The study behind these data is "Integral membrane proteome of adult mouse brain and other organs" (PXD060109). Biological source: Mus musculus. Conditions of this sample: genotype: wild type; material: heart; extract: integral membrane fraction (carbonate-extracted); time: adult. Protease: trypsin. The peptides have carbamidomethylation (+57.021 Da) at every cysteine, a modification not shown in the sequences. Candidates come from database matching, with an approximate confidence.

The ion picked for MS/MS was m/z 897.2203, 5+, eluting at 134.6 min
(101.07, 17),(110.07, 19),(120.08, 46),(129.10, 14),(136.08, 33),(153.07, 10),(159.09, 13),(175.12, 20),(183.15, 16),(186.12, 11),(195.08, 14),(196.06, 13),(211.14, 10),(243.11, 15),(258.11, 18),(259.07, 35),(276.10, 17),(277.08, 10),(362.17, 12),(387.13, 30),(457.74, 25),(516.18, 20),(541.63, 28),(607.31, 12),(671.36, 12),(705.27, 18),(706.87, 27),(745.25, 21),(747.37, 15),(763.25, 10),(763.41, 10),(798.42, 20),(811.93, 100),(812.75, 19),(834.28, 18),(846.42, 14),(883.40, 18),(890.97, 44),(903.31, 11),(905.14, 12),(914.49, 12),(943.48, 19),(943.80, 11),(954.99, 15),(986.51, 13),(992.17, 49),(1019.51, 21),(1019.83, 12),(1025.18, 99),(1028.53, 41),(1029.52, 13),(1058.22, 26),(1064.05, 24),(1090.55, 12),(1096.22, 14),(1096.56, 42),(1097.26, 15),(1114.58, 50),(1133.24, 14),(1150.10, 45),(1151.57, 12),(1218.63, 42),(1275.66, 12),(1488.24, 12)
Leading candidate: EM(+15.99)QENDASM(+15.99)QNVVFDYLHATAFQGTPLAQAVEGPSENVRR (confident, 99%)
Formula: C190H293N55O67S2
Calculated mass: 4481.0652 Da
Mass error: -0.0 ppm
Share of listed intensity explained: 78%
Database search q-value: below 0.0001
From protein: Cytochrome b-c1 complex subunit 1, mitochondrial (Uqcrc1, Q9CZ13)
Residues: 171-210
Species: Mus musculus
Order not shown by the fragments: E1-M2, Q3-D6, S8-Q10, F14-L17, G24-T25, A30-E32, G33-R39
Peaks accounted for: 101.07 (immonium Q); 110.07 (immonium H); 120.08 (immonium F); 136.08 (immonium Y); 175.12 (y(1)); 183.15 (int PL-CO); 211.14 (int PL); 243.11 (int QN); 258.11 (int QE); 259.07 (b(2)-H2O); 276.10 (int M(+15.99)Q); 277.08 (b(2)); 362.17 (int VFD); 387.13 (b(3)-H2O); 457.74 (y(8)++); 516.18 (b(4)-H2O); 541.63 (y(15)+++); 607.31 (y(11)++); 671.36 (y(12)++); 706.87 (y(13)++); 745.25 (b(6)-H2O); 763.25 (b(6)); 763.41 (y(14)++); 811.93 (y(15)++); 812.75 (y(23)+++); 834.28 (b(7)); 890.97 (y(17)++); 903.31 (b(8)-H2O); 914.49 (y(8)); 954.99 (y(18)++); 992.17 (y(27)+++); 1019.51 (y(19)-H2O++); 1025.18 (y(28)+++); 1028.53 (y(19)++); 1058.22 (y(29)+++); 1064.05 (y(20)++); 1096.22 (y(30)+++); 1096.56 (y(30)+++ isotope); 1114.58 (y(21)++); 1150.10 (y(22)++); 1218.63 (y(23)++)